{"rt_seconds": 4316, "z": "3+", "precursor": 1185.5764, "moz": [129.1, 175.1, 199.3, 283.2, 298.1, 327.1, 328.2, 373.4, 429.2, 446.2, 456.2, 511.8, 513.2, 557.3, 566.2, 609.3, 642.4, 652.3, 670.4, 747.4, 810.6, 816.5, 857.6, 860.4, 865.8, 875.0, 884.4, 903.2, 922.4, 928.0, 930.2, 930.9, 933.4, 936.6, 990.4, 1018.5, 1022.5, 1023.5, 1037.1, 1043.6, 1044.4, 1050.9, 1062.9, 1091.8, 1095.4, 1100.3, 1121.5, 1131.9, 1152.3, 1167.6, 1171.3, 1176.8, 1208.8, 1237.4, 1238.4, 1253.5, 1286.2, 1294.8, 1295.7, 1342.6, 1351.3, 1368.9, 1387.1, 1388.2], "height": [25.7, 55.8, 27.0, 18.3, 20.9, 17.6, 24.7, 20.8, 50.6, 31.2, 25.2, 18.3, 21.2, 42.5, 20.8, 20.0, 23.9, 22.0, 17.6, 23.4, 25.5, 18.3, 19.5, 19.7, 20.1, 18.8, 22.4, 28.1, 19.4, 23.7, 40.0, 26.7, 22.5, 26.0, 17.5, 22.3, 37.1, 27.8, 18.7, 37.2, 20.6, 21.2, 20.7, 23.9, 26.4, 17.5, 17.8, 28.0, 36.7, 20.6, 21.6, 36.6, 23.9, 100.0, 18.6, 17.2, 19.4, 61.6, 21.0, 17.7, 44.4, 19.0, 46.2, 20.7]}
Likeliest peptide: TPDDQILALDGKVTLDENAGFRQPGHAEFEDR
Chance of being right: 99%
Elemental formula: C153H236N44O54 | Mass error: +0.0 ppm | Matched intensity: 40% | From protein: Succinate--CoA ligase [ADP-forming] subunit beta (sucC, A0R3M4) | Organism: Mycolicibacterium smegmatis | Neutral mass: 3553.707 Da
Ion assignments: 1237.4 (y22^2), 1294.8 (y23^2), 175.1 (y1), 429.2 (b4), 1387.1 (y25^2), 1351.3 (y24^2), 557.3 (b5), 930.2 (y16^2), 1152.3 (y31^3), 1176.8 (b22-H2O^2), 903.2 (y7), 1095.4 (y19^2), 1208.8 (y21^2), 652.3 (b6-H2O), 566.2 (y4), 865.8 (y15^2 or b24^3), 1121.5 (b11-H2O), 670.4 (b6)

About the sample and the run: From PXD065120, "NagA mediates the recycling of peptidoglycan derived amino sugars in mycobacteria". The specimen is from Mycolicibacterium smegmatis. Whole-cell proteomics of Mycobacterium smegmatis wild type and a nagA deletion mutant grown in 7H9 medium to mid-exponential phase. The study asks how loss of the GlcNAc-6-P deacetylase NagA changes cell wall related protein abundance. Cells grown in 7H9 to OD600 0.8, lysed by lysozyme, bead-beating and sonication; proteins run briefly on SDS-PAGE, in-gel trypsin digestion; nanoLC on Orbitrap Fusion, HCD, label-free. Sample conditions: material: whole cells; medium: Middlebrook 7H9; time: mid-exponential phase (OD600 0.8); genotype: wild type. Proteins were cut into peptides with trypsin. The mass spectrometer used for acquisition was Orbitrap Fusion. Fragment tolerance: 0.5 m/z.